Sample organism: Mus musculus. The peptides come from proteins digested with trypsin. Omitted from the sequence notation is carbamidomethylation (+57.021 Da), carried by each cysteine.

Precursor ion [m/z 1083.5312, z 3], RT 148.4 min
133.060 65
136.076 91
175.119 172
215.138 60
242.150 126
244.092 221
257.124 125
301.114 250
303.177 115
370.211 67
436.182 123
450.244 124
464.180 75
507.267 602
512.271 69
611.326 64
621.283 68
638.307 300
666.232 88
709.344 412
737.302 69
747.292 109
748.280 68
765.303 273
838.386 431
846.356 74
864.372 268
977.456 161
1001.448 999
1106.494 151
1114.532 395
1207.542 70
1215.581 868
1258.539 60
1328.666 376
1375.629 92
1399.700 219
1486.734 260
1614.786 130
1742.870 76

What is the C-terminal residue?
R, arginine.

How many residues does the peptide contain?
Length: 29 residues.

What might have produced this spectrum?
DQGYSDVVLETSVIQQSAITLYEAMGFQR
Probability correct: 99%
Next best: nothing close

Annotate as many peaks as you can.
136.076 is immonium Y, 175.119 is y1, 215.138 is int(IT), 242.150 is int(IQ), 244.092 is b2, 257.124 is int(QQ), 301.114 is b3, 303.177 is y2, 436.182 is a4, 450.244 is y3, 464.180 is b4, 507.267 is y4, 621.283 is y5-NH3, 638.307 is y5, 666.232 is b6, 709.344 is y6, 747.292 is b7-H2O, 748.280 is b7-NH3, 765.303 is b7, 838.386 is y7, 846.356 is b8-H2O, 864.372 is b8, 977.456 is b9, 1001.448 is y8, 1106.494 is b10, 1114.532 is y9, 1207.542 is b11, 1215.581 is y10, 1328.666 is y11, 1375.629 is b13-H2O, 1399.700 is y12, 1486.734 is y13, 1614.786 is y14

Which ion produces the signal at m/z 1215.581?
m/z 1215.581 = y10; the last 10 residues (TLYEAMGFQR), charge 1+.